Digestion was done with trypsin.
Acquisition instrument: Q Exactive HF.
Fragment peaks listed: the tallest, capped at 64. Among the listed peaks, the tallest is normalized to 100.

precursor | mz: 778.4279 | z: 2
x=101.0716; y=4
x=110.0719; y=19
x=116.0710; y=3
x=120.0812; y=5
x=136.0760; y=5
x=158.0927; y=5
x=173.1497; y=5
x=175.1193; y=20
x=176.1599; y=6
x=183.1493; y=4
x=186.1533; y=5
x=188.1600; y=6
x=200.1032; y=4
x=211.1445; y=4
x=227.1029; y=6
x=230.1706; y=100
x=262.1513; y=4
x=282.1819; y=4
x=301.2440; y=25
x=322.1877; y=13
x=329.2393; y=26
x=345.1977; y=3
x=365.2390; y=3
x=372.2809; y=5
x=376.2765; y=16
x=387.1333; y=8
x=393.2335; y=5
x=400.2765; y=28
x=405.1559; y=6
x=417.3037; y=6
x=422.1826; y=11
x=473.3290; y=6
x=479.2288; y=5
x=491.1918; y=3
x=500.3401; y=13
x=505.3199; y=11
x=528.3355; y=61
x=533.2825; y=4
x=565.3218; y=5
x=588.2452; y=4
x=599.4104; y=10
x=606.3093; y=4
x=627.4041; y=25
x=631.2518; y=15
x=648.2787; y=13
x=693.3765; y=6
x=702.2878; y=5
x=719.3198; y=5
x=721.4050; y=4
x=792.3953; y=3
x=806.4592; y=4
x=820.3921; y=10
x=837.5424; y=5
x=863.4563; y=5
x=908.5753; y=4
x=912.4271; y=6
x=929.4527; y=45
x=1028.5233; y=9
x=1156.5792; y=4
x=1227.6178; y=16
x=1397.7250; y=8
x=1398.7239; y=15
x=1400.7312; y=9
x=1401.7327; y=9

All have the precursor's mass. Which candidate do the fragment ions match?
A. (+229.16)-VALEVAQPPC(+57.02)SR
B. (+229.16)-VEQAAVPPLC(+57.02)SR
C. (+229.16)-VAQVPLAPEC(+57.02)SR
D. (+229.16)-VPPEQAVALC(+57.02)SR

Which one? C, (+229.16)-VAQVPLAPEC(+57.02)SR.

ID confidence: 0.99
Peak assignments: 175.1193 (y1 +R); 262.1513 (y2 +S); 422.1826 (y3 +C(+57.02)); 648.2787 (y5 +PE); 719.3198 (y6 +A); 929.4527 (y8 +PL); 1028.5233 (y9 +V); 1156.5792 (y10 +Q); 1227.6178 (y11 +A); 329.2393 (b1 +(+229.16)-V); 400.2765 (b2 +A); 528.3355 (b3 +Q); 627.4041 (b4 +V); 837.5424 (b6 +PL); 908.5753 (b7 +A); 158.0927 (y1-NH3); 405.1559 (y3-NH3); 631.2518 (y5-NH3); 702.2878 (y6-NH3); 912.4271 (y8-NH3); 301.2440 (a1); 372.2809 (a2); 500.3401 (a3); 599.4104 (a4); 183.1493 (int(PL-CO)); 200.1032 (int(AQ)); 211.1445 (int(PL)); 227.1029 (int(PE)); 282.1819 (int(PLA)); 387.1333 (int(PEC(+57.02))); 101.0716 (imm(Q)); 230.1706 (cleaved tag)